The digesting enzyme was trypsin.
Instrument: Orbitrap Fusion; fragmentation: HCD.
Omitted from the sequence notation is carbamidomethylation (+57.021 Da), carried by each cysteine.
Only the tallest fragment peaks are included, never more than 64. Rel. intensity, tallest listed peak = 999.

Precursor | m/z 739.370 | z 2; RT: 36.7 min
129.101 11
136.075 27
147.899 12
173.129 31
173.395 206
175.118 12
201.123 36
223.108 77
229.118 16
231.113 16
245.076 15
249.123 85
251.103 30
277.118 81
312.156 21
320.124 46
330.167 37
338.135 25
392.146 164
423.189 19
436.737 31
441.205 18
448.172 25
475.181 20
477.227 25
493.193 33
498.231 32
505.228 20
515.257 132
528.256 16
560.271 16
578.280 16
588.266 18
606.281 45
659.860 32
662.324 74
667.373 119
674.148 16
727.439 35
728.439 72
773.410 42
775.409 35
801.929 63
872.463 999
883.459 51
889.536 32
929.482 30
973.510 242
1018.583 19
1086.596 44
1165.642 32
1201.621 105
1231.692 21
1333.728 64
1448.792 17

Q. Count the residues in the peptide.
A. 12 residues long.

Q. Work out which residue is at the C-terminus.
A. Arginine, i.e. R.

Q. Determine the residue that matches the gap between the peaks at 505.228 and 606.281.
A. gap=101.053; residue=threonine (T); residue mass=101.048

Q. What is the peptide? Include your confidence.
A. FEDLTPLFPNER (prob. 0.99)

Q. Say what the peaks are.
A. 175.118 [y(1)] | 201.123 [internal DL-CO] | 229.118 [internal DL] | 245.076 [internal ED] | 249.123 [a(2)] | 277.118 [b(2)] | 312.156 [internal DLT-H2O] | 330.167 [internal DLT] | 392.146 [b(3)] | 436.737 [y(7)(2+)] | 498.231 [y(4)-NH3] | 505.228 [b(4)] | 515.257 [y(4)] | 578.280 [a(5)] | 588.266 [b(5)-H2O] | 606.281 [b(5)] | 662.324 [y(5)] | 775.409 [y(6)] | 872.463 [y(7)] | 973.510 [y(8)] | 1086.596 [y(9)] | 1201.621 [y(10)]

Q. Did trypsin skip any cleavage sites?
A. There are none.

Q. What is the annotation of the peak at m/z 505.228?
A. The peak at m/z 505.228 belongs to b(4), i.e. the first 4 residues (FEDL), charge 1+.

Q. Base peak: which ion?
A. Ion: y(7). m/z: 872.463. Corresponds to the last 7 residues (PLFPNER), charge 1+.